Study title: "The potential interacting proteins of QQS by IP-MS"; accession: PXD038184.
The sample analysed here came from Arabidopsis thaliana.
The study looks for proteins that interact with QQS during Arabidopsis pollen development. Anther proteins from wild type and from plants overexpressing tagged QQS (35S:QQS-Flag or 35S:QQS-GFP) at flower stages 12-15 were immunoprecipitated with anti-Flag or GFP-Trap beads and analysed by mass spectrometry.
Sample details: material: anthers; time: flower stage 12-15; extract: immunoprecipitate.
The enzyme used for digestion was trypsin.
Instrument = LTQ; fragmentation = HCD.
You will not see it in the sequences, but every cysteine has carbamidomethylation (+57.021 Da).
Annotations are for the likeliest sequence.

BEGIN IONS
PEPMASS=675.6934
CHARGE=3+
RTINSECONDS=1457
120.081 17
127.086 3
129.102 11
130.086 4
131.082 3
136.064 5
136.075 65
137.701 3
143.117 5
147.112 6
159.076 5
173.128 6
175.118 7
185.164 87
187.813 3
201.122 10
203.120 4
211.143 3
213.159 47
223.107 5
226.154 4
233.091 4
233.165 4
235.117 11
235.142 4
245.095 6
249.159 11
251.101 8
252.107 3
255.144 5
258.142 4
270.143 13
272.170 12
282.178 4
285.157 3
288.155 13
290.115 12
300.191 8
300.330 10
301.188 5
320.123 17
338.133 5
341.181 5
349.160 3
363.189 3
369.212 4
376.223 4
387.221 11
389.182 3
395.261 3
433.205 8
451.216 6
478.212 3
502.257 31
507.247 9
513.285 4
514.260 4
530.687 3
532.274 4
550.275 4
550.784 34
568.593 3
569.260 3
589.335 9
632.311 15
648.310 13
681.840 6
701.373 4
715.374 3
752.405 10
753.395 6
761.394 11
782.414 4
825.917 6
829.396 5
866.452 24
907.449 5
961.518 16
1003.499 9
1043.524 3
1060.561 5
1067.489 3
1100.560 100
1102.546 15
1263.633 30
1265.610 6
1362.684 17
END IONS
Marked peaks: nothing assigned
Proposed peptide: none found